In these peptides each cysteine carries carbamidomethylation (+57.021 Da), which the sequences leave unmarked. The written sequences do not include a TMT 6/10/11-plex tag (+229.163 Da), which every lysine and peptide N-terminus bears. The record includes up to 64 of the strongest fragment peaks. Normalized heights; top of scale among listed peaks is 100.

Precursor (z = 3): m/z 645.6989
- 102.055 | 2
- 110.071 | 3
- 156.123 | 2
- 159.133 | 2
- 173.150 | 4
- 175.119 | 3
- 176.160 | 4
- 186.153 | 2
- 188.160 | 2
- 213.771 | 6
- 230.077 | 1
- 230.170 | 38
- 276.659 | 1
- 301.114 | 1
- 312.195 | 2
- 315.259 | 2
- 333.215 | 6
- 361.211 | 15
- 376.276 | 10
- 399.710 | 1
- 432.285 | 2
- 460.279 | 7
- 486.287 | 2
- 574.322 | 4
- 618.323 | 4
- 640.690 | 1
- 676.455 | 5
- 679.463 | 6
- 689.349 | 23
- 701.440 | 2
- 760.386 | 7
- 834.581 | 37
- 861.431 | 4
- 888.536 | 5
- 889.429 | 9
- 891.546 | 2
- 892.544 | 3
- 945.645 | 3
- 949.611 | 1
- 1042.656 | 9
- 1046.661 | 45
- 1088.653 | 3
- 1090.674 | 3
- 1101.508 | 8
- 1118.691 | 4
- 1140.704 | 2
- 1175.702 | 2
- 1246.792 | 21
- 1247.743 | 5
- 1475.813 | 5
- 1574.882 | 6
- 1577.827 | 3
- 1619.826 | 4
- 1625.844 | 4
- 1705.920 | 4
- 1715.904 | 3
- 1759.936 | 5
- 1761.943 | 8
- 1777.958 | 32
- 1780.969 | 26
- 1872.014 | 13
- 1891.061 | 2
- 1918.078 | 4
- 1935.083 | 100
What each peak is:
376.276 → y1 +K
834.581 → y3 +TK
949.611 → y4 +D
1046.661 → y5 +P
1175.702 → y6 +E
1475.813 → y9 +NDA
1574.882 → y10 +V
361.211 → b1 +M
460.279 → b2 +V
574.322 → b3 +N
689.349 → b4 +D
760.386 → b5 +A
889.429 → b6 +E
1101.508 → b8 +PD
333.215 → a1
432.285 → a2
861.431 → a6
1935.083 → precursor
301.114 → internal NDA
102.055 → imm. E
230.170 → intact tag
Top candidate: MVNDAEPDTKK
Assignment confidence: 99%
Modifications: only the fixed ones
Theoretical neutral mass: 1934.0751 Da
Intensity explained: 60%
Cleavages seen: 9 of 10
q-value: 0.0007
Measured neutral mass: 1934.075 Da
Residues the ladder does not order: T9-K10

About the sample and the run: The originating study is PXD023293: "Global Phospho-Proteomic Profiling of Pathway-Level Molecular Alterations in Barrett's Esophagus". Material from Homo sapiens was analysed. Sample conditions: material: esophageal biopsy; multiplexed: Barrett's esophagus, paired adjacent normal and non-Barrett's control biopsies. Enzyme used for proteolysis: trypsin. The instrument in this experiment was Q Exactive HF-X. Multiply charged fragments may be listed at their singly charged m/z, since the data were charge-deconvoluted.